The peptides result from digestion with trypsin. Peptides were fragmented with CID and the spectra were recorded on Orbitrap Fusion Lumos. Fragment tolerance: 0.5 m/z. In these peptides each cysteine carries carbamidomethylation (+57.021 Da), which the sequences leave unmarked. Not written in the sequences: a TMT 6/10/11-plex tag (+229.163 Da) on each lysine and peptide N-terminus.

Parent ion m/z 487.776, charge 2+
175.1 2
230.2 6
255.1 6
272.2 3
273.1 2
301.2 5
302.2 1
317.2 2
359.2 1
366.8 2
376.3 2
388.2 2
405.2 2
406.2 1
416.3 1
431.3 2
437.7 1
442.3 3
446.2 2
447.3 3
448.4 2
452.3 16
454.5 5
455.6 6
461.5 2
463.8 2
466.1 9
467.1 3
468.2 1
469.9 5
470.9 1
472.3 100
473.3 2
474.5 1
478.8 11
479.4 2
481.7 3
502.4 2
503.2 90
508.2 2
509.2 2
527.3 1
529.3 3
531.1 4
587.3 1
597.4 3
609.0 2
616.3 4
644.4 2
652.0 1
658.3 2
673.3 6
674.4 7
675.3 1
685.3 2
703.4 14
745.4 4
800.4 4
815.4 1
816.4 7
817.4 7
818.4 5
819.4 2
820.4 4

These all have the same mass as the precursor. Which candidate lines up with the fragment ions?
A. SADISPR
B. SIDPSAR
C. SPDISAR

A, SADISPR. b and y ions matched in the spectrum: 12 for A, 5 for B and 6 for C.

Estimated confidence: confident, 99%
Interpreted peaks:
175.1,y1
255.1,y2-NH3
272.2,y2
317.2,b1
388.2,b2
472.3,y4
473.3,y4 13C
478.8,parent-H2O²⁺
503.2,b3
616.3,b4
658.3,y6
685.3,b5-H2O
703.4,b5
800.4,b6